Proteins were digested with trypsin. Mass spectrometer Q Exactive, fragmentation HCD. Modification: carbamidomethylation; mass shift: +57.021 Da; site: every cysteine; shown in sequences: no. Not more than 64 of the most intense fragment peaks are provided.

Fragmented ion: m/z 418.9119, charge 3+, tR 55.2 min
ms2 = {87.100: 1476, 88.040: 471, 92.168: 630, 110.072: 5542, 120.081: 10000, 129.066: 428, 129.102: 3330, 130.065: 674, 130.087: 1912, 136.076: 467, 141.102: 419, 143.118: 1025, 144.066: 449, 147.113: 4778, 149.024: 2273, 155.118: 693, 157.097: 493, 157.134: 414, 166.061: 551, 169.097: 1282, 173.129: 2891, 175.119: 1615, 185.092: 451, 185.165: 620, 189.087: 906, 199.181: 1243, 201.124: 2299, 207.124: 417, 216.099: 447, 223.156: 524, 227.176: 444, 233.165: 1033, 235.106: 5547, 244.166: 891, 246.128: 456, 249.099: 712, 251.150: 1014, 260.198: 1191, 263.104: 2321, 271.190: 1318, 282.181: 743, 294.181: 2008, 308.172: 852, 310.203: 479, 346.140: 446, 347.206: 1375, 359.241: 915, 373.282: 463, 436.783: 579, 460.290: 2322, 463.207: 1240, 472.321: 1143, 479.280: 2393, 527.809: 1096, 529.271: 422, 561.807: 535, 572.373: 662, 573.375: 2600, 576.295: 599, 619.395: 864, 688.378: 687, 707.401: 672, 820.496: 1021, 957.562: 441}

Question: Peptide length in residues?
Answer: 11 residues.

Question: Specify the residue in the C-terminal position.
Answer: Residue: lysine (K).

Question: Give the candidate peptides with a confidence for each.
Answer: LSPHLVNTVFK [0.99]

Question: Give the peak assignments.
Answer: 120.081 is immonium F, 110.072 is immonium H, 147.113 is y1, 129.102 is y1-H2O, 173.129 is a2, 479.280 is y8++, 201.124 is b2, 294.181 is y2, 130.087 is y1-NH3, 527.809 is y9++, 820.496 is y7, 957.562 is y8

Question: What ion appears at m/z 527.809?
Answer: m/z 527.809 is labelled y9++, which refers to the last 9 residues (PHLVNTVFK), charge 2+.

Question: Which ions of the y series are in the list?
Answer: y1, y2, y7, y8 and y9.